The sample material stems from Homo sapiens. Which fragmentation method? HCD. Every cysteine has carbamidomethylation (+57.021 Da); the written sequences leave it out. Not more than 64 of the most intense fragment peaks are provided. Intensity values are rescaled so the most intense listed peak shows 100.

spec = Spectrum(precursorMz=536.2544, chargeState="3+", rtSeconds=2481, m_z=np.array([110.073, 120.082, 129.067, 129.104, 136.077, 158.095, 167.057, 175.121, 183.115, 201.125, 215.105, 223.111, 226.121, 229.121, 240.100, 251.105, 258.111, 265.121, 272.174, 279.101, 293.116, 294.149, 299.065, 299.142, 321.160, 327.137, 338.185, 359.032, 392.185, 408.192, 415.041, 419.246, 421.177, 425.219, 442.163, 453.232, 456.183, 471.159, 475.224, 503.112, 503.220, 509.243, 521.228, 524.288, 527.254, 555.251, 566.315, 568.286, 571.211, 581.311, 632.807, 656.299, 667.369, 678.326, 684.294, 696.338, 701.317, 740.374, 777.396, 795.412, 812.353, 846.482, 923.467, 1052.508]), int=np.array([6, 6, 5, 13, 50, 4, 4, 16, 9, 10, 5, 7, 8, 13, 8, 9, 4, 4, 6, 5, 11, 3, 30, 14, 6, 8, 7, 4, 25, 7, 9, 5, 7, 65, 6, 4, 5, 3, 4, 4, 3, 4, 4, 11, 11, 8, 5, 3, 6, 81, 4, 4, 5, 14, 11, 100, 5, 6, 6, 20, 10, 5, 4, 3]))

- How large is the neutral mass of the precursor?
  With 1.00728 as the proton mass, (m/z − 1.00728) × 3 = 1605.741 Da.

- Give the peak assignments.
  y1 +R	175.12
y2 +Y	338.19
y3 +S	425.22
y4 +V	524.29
y5 +G	581.31
y6 +D	696.34
y7 +V	795.41
y8 +Q	923.47
y9 +E	1052.51
b2 +LD	229.12
b3 +Y	392.19
b4 +Y	555.25
b5 +E	684.29
b6 +Q	812.35
y1-NH3	158.10
y2-NH3	321.16
y3-NH3	408.19
y6-H2O	678.33
y7-H2O	777.40
y8-H2O++	453.23
a2	201.13
a4	527.25
a5	656.30
internal-VD	215.11
internal-SY-CO	223.11
internal-EQ-H2O	240.10
internal-SY	251.11
internal-EQ	258.11
internal-YE-CO	265.12
internal-DY	279.10
internal-YE	293.12
internal-YY-CO	299.14
internal-YY	327.14
internal-YEQ	421.18
internal-DYY	442.16
internal-YYE	456.18
internal-DYYE	571.21
imm(Y)	136.08

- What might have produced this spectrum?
  LDYYEQVDGVSYR - 0.99

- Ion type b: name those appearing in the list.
  b2, b3, b4, b5 and b6.

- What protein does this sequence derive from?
  Torsin-1B (TOR1B, O14657), residues 194 to 206.